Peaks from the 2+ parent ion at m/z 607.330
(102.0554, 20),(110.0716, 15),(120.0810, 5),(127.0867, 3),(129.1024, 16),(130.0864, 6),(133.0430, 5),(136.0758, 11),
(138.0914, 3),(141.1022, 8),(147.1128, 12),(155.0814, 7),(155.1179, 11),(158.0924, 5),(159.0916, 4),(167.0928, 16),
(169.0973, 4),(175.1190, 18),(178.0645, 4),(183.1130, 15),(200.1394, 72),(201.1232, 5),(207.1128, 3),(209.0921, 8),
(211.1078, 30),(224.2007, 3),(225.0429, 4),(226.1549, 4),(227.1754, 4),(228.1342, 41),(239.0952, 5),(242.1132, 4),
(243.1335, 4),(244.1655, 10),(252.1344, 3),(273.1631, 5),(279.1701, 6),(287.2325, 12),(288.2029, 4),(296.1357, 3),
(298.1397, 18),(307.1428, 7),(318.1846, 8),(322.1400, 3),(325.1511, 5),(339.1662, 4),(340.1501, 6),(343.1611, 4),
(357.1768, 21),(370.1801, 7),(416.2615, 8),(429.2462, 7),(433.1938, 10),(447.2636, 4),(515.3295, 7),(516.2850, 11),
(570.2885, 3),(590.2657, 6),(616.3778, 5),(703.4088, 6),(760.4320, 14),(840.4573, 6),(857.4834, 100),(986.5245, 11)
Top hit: NLEPGSTVQLR
How sure: secure, 99%
Calculated mass: 1212.6463 Da
Intensity explained: 62%
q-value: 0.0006
Taxon: Rattus norvegicus
Cleavage: one end was not made by the enzyme
Annotation: 102.0554 imm. E | 127.0867 internal-PG-CO | 155.0814 internal-PG | 158.0924 y1-NH3 | 175.1190 y1 | 183.1130 internal-TV-H2O | 200.1394 a2 | 201.1232 internal-TV | 211.1078 b2-NH3 | 228.1342 b2 | 242.1132 internal-PGS | 243.1335 internal-LE | 288.2029 y2 | 339.1662 b3-H2O | 340.1501 b3-NH3 | 343.1611 internal-PGST | 357.1768 b3 | 416.2615 y3 | 429.2462 y8++ | 515.3295 y4 | 570.2885 internal-PGSTVQ | 616.3778 y5 | 703.4088 y6 | 760.4320 y7 | 840.4573 y8-NH3 | 857.4834 y8 | 986.5245 y9

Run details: The specimen is from Rattus norvegicus. Enzyme used for proteolysis: trypsin.